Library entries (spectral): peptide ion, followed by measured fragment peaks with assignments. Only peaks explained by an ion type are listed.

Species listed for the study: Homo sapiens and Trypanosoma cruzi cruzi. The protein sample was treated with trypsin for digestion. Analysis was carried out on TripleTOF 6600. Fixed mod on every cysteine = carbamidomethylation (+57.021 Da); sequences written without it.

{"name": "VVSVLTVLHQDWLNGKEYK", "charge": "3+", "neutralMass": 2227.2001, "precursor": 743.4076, "Mz": [110.072,129.103,171.150,199.145,268.166,286.177,310.177,367.234,381.153,385.245,401.238,421.209,439.220,624.335,738.380,851.463,865.948,1037.548,1152.569,1280.626,1417.685], "intensity": [75,74,999,558,216,233,119,78,42,61,82,46,91,89,146,44,48,76,71,58,66], "ion": ["H immonium","y1-H2O","a2","b2","b3-H2O","b3","y2","b4-H2O","int(HQD)","b4","int(SVLT)","y3-H2O","y3","y5","y6","y7","y14 2+","y8","y9","y10","y11"]}
Certainty: 99%

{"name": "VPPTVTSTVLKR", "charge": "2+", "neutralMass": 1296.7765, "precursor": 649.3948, "Mz": [169.134,175.120,195.114,197.129,502.806,551.334,640.392,804.496,903.570,1004.613,1083.658,1101.665,1198.717], "intensity": [180,18,24,104,12,88,18,95,37,66,41,999,942], "ion": ["a2","y1","int(PP)","b2","y9 2+","y10 2+","prec-H2O 2+","y7","y8","y9","y10-H2O","y10","y11"]}
Certainty: 99%